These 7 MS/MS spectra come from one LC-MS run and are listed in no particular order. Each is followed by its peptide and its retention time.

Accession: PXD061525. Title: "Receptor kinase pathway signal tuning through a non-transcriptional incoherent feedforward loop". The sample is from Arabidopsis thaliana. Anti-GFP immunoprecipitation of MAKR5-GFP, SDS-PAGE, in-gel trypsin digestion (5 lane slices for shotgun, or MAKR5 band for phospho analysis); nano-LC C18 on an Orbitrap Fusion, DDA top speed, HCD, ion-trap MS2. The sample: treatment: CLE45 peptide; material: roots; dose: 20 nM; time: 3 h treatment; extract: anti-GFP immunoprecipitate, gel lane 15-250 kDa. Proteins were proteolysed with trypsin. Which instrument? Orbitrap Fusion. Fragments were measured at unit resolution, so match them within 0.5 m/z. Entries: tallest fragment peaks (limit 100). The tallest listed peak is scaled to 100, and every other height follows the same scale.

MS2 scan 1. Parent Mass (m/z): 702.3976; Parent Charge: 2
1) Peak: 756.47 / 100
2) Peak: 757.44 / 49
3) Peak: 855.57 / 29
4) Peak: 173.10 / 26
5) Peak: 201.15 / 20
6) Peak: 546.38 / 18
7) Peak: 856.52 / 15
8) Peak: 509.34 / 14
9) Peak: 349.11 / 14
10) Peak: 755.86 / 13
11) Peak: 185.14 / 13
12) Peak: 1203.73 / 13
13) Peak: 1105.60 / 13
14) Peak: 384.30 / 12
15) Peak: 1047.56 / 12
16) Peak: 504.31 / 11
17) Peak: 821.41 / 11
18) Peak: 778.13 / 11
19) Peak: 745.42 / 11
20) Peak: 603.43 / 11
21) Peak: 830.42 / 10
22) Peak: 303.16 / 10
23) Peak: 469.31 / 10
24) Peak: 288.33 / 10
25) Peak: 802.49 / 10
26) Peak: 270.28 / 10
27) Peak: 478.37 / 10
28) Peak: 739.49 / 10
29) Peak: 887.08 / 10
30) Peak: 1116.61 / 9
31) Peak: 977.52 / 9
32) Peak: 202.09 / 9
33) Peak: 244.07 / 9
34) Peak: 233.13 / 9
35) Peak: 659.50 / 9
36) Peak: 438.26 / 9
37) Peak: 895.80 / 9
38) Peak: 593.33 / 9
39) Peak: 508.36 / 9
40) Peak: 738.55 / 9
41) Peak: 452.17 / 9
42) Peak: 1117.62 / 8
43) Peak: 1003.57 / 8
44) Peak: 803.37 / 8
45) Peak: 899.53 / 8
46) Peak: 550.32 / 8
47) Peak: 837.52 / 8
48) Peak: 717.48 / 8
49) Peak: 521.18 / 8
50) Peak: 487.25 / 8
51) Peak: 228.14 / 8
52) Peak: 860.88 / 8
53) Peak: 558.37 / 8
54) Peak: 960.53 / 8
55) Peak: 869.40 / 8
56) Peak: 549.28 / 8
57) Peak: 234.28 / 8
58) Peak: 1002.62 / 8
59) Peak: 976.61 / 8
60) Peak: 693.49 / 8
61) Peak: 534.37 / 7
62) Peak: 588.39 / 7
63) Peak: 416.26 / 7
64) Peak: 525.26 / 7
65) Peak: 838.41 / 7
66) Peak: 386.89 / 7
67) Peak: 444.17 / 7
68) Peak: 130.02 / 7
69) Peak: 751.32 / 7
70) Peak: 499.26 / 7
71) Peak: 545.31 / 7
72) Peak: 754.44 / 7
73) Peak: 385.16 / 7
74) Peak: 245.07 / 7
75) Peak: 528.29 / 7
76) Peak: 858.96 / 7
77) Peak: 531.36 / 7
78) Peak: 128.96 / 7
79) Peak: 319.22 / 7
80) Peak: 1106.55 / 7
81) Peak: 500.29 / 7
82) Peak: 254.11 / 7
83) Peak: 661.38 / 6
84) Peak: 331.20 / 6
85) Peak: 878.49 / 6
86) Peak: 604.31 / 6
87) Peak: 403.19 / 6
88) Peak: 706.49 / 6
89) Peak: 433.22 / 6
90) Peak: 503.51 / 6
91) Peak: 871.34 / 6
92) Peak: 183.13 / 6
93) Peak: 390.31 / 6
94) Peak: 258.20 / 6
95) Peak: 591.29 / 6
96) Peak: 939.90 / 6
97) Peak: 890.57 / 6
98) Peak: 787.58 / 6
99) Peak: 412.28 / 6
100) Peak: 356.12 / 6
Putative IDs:
#1 SLSNFVPILNATK	very high
Annotation: 130.02 [y1-17] | 173.10 [a2] | 183.13 [b2-18] | 201.15 [b2] | 270.28 [b3-18] | 288.33 [b3] | 319.22 [y3] | 384.30 [b4-18] | 416.26 [y4-17] | 433.22 [y4] | 528.29 [y5-18] | 531.36 [b5-18] | 546.38 [y5] | 549.28 [b5] | 659.50 [y6] | 693.49 [prec-18^2] | 739.49 [y7-17] | 745.42 [b7] | 756.47 [y7] | 757.44 [y7 isotope] | 837.52 [y8-18] | 855.57 [y8] | 856.52 [y8 isotope] | 1002.62 [y9] | 1116.61 [y10] | 1203.73 [y11]
Elution time: 51.4 minutes

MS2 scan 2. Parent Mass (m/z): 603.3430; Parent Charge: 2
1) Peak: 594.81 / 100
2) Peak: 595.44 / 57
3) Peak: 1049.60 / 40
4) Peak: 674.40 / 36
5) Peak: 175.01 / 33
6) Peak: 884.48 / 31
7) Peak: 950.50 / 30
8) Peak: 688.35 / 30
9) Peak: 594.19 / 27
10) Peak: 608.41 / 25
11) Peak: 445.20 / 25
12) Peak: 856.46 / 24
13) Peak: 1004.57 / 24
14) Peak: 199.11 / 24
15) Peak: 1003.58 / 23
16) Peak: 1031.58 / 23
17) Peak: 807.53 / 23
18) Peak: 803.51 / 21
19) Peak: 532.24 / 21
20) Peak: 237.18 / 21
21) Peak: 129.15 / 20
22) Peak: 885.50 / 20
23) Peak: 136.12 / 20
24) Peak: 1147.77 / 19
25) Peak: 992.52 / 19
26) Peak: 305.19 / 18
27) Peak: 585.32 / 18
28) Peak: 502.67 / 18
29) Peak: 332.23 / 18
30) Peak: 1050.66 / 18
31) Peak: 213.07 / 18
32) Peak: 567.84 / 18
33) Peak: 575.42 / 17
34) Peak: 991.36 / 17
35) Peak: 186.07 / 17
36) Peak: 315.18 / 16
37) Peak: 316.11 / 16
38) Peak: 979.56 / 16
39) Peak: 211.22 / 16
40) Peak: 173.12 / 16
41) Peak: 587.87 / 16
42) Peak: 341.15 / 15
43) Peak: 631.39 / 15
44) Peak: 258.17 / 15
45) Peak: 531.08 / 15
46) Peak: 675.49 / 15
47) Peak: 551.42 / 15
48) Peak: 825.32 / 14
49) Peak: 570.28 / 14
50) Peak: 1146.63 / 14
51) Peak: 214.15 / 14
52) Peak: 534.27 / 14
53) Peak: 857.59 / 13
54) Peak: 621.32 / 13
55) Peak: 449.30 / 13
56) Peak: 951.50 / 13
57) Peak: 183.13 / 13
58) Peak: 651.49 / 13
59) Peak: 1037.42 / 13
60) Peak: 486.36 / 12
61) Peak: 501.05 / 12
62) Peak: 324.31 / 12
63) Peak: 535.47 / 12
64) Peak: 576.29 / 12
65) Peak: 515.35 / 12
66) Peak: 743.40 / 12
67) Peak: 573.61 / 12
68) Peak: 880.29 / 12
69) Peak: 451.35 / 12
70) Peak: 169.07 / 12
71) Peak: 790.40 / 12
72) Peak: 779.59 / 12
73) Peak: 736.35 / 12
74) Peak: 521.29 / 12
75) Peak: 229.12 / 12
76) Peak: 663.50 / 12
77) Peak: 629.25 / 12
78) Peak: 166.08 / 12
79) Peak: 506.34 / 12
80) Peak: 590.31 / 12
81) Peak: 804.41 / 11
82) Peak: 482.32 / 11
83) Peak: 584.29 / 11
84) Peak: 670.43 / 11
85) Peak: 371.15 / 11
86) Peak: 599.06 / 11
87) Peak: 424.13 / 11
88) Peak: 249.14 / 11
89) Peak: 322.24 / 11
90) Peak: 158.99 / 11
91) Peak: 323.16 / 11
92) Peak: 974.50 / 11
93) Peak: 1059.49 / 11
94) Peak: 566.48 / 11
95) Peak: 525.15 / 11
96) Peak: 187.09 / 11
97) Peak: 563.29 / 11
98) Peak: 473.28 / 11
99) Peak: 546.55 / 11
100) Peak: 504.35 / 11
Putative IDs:
#1 RVFEVGPVFR	very high
Annotation: 129.15 [a1] | 175.01 [y1] | 305.19 [y2-17] | 322.24 [y2] | 515.35 [b4-17] | 532.24 [b4] | 575.42 [y5] | 594.81 [prec-18^2] | 631.39 [b5] | 674.40 [y6] | 675.49 [y6 isotope] | 688.35 [b6] | 803.51 [y7] | 804.41 [y7 isotope] | 884.48 [b8] | 885.50 [b8 isotope] | 950.50 [y8] | 951.50 [y8 isotope] | 1031.58 [b9] | 1049.60 [y9] | 1050.66 [y9 isotope]
Elution time: 43.6 minutes

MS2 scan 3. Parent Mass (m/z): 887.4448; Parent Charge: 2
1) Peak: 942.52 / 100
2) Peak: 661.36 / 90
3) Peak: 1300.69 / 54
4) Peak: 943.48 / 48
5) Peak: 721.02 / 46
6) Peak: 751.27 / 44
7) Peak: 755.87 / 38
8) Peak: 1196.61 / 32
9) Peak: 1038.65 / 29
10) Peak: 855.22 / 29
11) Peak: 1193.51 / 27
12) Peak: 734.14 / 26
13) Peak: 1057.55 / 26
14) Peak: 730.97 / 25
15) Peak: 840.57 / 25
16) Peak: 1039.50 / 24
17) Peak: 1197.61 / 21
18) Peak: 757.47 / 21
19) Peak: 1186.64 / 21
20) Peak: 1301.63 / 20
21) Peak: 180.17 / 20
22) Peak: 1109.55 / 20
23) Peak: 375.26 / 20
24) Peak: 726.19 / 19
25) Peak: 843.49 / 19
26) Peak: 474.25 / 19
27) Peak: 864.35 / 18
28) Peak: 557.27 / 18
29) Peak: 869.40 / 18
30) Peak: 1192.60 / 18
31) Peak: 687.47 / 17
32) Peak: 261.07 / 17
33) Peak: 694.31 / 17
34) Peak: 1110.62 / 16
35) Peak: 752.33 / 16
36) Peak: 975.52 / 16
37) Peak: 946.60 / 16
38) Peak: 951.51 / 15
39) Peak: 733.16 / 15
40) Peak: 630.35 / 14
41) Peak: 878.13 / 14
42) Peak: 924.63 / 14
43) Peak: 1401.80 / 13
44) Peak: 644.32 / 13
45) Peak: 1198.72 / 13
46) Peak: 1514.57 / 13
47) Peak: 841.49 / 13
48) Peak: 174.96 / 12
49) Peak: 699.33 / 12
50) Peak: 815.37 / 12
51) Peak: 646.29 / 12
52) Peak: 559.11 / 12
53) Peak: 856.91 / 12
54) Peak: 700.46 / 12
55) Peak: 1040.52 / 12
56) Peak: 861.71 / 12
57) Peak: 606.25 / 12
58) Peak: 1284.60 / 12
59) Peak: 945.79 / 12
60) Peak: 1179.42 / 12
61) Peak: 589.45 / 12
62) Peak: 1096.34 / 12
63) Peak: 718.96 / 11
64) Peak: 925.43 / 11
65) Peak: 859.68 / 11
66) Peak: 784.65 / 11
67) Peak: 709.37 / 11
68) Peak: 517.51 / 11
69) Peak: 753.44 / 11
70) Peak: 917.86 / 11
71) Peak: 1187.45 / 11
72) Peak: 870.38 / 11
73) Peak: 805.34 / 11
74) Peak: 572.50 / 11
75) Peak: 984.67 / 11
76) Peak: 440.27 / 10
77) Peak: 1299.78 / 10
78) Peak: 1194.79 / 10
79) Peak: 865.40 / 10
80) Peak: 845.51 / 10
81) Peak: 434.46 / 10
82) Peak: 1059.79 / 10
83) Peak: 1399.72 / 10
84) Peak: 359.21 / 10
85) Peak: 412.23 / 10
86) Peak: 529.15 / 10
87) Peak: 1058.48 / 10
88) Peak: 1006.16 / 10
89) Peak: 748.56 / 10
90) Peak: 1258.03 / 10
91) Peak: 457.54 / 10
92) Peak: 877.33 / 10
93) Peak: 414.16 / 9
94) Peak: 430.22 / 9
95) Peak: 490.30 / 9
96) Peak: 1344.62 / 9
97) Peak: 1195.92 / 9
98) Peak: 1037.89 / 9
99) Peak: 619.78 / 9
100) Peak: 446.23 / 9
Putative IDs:
#1 LM[Oxidation]NVNEDPSQLSAIAR	very high
Annotation: 261.07 [b2] | 359.21 [y3] | 375.26 [b3] | 430.22 [y4] | 446.23 [a4] | 474.25 [b4] | 630.35 [y6] | 699.33 [b6-18] | 757.47 [y14^2] | 815.37 [b7-17] | 845.51 [y8] | 942.52 [y9] | 943.48 [y9 isotope] | 1057.55 [y10] | 1058.48 [y10 isotope] | 1186.64 [y11] | 1187.45 [y11 isotope] | 1300.69 [y12] | 1301.63 [y12 isotope] | 1344.62 [b12] | 1399.72 [y13]
Elution time: 40.2 minutes

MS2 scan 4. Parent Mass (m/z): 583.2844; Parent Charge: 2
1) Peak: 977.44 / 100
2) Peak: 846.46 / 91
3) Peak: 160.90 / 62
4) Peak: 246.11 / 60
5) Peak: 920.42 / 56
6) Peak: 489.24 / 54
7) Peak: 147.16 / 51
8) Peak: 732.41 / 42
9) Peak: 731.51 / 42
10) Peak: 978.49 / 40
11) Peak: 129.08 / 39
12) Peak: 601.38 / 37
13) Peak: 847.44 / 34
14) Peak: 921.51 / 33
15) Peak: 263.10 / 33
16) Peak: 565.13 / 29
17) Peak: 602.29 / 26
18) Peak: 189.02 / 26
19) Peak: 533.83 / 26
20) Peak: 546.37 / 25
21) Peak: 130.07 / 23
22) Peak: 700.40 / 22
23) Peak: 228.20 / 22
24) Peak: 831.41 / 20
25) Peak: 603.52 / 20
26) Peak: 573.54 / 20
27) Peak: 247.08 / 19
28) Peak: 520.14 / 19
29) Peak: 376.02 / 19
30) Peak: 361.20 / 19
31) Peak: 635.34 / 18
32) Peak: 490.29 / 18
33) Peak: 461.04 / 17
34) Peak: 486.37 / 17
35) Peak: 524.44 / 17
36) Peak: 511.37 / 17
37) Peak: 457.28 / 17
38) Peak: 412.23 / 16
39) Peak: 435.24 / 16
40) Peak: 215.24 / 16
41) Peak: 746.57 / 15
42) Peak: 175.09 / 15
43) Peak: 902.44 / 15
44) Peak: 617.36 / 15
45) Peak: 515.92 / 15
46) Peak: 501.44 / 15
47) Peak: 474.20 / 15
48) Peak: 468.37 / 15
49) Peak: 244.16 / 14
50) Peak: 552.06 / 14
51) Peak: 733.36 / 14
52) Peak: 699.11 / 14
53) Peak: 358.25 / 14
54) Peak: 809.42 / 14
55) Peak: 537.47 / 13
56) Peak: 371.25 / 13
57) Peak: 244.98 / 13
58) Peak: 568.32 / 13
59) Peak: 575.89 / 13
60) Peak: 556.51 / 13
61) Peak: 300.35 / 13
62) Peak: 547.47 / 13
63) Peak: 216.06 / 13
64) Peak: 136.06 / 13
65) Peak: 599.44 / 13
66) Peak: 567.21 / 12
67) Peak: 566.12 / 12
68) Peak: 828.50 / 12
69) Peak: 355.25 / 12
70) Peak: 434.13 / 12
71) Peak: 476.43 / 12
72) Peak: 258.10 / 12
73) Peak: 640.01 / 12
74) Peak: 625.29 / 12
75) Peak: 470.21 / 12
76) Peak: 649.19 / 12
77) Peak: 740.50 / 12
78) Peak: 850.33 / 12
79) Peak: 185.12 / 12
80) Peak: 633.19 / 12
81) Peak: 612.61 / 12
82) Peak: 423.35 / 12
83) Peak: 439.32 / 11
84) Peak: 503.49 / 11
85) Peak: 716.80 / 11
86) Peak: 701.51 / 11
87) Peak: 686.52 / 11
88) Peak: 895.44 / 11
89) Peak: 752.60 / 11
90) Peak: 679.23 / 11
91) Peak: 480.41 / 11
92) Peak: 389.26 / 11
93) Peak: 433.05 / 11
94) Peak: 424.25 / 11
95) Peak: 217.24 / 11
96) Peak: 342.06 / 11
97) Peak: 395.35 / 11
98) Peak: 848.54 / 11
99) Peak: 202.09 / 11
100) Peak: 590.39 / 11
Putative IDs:
#1 GMMDELKDVK	very high
Annotation: 129.08 [y1-18] | 147.16 [y1] | 160.90 [a2] | 189.02 [b2] | 246.11 [y2] | 361.20 [y3] | 435.24 [b4] | 489.24 [y4] | 490.29 [y4 isotope] | 731.51 [y6] | 846.46 [y7] | 847.44 [y7 isotope] | 920.42 [b8] | 921.51 [b8 isotope] | 977.44 [y8] | 978.49 [y8 isotope]
Elution time: 38.5 minutes

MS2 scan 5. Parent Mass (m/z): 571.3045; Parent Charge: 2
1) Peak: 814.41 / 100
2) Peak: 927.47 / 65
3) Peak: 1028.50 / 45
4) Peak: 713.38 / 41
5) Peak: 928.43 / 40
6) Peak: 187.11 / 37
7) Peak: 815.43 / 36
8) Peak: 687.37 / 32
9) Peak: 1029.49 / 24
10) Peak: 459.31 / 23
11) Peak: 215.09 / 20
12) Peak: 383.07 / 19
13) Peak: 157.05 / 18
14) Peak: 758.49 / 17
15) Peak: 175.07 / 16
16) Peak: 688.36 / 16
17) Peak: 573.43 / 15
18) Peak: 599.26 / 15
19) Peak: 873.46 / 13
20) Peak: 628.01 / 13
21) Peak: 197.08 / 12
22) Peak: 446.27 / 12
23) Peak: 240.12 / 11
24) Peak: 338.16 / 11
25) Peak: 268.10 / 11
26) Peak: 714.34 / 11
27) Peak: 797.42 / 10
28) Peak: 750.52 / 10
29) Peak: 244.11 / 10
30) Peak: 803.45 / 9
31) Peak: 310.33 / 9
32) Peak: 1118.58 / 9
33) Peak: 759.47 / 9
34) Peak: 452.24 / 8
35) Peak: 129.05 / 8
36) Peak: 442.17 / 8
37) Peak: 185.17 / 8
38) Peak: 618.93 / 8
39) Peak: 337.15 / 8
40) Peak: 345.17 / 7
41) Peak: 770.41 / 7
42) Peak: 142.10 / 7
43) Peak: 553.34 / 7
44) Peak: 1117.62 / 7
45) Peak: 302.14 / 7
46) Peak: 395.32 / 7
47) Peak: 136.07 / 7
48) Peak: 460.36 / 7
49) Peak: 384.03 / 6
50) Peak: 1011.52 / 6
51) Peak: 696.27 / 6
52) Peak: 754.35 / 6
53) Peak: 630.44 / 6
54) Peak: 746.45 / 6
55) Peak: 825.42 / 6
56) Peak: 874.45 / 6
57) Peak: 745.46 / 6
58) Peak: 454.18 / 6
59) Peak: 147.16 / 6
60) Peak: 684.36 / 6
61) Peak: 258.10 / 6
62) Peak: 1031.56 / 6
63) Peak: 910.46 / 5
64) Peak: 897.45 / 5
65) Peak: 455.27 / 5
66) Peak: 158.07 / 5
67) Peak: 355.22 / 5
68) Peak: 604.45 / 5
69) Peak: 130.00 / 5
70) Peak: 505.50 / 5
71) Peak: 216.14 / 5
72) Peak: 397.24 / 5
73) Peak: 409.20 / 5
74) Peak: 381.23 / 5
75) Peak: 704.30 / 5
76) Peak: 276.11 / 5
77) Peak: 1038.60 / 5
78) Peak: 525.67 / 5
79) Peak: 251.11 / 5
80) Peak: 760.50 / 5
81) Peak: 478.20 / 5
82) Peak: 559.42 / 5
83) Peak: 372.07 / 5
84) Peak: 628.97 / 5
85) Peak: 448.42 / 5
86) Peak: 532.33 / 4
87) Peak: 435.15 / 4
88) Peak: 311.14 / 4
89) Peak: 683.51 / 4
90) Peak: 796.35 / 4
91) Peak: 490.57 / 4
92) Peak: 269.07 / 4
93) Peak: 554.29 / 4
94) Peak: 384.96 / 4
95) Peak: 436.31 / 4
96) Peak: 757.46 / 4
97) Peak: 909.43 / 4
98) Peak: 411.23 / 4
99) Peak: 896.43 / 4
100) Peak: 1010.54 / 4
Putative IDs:
#1 ITITNFNYR	very high
Annotation: 136.07 [imm. Y] | 157.05 [y1-18] | 175.07 [y1] | 187.11 [a2] | 197.08 [b2-18] | 215.09 [b2] | 310.33 [b3-18] | 338.16 [y2] | 411.23 [b4-18] | 435.15 [y3-17] | 452.24 [y3] | 599.26 [y4] | 696.27 [y5-17] | 713.38 [y5] | 714.34 [y5 isotope] | 796.35 [y6-18] | 797.42 [y6-17] | 814.41 [y6] | 815.43 [y6 isotope] | 909.43 [y7-18] | 910.46 [y7-17] | 927.47 [y7] | 928.43 [y7 isotope] | 1010.54 [y8-18] | 1011.52 [y8-17] | 1028.50 [y8] | 1029.49 [y8 isotope]
Elution time: 41.6 minutes

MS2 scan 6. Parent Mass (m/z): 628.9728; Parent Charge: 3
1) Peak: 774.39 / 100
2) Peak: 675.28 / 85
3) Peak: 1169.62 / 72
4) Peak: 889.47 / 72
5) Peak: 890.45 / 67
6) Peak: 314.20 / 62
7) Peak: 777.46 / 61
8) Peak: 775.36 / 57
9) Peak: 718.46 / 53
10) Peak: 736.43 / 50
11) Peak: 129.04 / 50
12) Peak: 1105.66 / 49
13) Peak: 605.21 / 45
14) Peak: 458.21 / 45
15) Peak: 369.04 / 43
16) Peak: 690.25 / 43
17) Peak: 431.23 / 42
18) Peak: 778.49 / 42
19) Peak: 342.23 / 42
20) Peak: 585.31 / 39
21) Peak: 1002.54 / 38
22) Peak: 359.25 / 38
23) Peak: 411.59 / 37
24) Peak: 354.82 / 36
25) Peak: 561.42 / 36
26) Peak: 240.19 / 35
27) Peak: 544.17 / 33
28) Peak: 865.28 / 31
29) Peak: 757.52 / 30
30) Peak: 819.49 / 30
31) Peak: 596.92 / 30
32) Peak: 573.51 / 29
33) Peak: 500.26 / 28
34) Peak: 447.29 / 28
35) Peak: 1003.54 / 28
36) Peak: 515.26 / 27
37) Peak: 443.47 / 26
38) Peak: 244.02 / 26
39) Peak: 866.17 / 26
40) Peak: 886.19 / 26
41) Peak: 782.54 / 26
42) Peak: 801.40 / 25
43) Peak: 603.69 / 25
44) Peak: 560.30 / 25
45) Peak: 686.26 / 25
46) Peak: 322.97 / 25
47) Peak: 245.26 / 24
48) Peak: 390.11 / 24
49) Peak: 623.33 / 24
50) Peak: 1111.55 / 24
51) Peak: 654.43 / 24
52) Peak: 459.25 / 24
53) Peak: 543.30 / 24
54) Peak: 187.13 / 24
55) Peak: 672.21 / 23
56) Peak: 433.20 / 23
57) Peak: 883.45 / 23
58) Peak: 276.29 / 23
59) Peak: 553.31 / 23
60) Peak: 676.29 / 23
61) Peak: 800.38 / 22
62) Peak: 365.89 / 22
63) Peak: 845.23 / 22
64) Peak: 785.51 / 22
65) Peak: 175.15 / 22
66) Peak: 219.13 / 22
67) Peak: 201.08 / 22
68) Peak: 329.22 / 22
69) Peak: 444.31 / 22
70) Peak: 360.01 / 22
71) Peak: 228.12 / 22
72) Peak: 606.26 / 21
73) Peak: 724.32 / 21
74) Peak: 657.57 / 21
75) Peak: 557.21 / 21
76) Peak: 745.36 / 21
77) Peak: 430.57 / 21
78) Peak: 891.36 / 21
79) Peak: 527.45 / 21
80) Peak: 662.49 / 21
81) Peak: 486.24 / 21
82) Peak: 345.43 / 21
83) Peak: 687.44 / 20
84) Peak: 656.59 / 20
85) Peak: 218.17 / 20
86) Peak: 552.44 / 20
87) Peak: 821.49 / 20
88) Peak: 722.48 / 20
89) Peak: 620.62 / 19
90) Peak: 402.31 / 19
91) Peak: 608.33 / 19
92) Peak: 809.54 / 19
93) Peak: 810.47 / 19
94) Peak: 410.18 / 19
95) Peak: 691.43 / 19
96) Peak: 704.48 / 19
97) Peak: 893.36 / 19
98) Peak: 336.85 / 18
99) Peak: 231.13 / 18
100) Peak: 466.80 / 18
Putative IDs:
#1 EKAM[Oxidation]FLM[Oxidation]IDVDENVAK	very high
Annotation: 218.17 [y2] | 240.19 [b2-18] | 329.22 [b3] | 431.23 [y4] | 458.21 [b4-18] | 543.30 [y5-17] | 560.30 [y5] | 596.92 [b10-18^2] | 623.33 [b5] | 654.43 [b11-18^2] | 675.28 [y6] | 676.29 [y6 isotope] | 736.43 [b6] | 774.39 [y7] | 775.36 [y7 isotope] | 883.45 [b7] | 889.47 [y8] | 1002.54 [y9] | 1003.54 [y9 isotope] | 1111.55 [b9]
Elution time: 44.8 minutes

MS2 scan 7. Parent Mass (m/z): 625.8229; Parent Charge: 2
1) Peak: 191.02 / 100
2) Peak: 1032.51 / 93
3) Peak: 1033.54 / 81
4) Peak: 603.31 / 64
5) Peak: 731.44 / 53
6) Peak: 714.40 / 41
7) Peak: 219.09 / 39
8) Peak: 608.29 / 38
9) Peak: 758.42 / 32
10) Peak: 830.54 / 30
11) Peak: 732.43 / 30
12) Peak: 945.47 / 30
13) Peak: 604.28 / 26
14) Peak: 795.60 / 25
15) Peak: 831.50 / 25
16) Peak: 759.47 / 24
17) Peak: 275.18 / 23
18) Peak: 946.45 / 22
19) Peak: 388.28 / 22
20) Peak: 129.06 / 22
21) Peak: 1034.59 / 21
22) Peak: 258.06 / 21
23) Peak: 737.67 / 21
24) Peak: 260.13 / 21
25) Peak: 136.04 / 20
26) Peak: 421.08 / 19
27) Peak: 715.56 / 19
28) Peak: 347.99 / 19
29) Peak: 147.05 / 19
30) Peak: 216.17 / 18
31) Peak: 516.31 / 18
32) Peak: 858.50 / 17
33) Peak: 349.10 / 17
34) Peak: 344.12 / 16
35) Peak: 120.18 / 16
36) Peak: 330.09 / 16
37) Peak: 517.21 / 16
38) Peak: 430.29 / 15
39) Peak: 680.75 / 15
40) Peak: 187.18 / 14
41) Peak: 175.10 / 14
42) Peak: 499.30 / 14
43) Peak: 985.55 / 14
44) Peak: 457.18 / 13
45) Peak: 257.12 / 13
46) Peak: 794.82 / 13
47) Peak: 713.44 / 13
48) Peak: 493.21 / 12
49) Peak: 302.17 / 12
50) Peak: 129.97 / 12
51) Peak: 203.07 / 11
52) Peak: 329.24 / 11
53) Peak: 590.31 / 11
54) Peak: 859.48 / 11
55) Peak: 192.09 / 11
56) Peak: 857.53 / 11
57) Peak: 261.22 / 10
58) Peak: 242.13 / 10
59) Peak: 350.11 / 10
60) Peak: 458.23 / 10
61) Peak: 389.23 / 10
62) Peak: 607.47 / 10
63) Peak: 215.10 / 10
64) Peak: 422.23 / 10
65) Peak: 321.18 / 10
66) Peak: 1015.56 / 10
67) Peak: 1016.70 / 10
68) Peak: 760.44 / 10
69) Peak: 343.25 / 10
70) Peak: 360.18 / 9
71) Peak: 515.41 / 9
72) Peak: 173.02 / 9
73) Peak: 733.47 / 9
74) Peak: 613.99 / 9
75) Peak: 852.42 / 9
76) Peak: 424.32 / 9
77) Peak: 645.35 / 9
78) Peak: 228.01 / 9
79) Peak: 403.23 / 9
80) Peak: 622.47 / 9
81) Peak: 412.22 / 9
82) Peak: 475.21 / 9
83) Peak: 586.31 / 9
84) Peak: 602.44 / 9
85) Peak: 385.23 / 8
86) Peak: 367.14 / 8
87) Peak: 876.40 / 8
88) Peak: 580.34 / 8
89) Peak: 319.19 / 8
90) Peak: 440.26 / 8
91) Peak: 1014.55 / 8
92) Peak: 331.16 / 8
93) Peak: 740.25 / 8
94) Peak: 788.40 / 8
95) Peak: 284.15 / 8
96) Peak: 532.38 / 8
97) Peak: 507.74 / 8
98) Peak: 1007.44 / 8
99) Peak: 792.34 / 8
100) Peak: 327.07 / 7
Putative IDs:
#1 AFSDVQSQIQK	very high
Annotation: 120.18 [imm. F] | 129.06 [y1-18] | 147.05 [y1] | 191.02 [a2] | 219.09 [b2] | 257.12 [y2-18] | 275.18 [y2] | 302.17 [y5^2] | 388.28 [y3] | 403.23 [b4-18] | 421.08 [b4] | 499.30 [y4-17] | 507.74 [y9-18^2] | 516.31 [y4] | 586.31 [y5-17] | 590.31 [y10^2] | 603.31 [y5] | 604.28 [y5 isotope] | 714.40 [y6-17] | 715.56 [y6-17 isotope] | 731.44 [y6] | 732.43 [y6 isotope] | 830.54 [y7] | 945.47 [y8] | 946.45 [y8 isotope] | 1014.55 [y9-18] | 1032.51 [y9]
Elution time: 33.0 minutes